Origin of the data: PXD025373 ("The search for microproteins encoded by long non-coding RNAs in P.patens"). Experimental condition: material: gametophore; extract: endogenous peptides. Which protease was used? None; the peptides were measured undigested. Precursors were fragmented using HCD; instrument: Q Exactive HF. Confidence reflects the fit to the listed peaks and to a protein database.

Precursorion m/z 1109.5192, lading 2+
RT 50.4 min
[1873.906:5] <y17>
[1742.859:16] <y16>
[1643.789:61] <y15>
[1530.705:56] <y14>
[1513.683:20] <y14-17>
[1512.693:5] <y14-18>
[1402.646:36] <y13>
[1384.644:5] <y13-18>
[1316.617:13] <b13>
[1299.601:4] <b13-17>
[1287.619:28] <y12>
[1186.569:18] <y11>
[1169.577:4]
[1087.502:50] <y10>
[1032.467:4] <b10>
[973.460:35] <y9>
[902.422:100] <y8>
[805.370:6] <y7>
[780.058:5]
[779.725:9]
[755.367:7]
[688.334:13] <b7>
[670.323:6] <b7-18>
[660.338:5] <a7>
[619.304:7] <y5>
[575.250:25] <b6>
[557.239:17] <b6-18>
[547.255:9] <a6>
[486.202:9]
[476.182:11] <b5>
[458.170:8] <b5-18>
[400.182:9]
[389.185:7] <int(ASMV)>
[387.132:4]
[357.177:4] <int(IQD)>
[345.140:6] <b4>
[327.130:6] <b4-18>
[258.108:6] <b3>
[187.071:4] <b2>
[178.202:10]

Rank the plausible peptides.
1. GEASMVIQDTVNAPGERISDE, 99%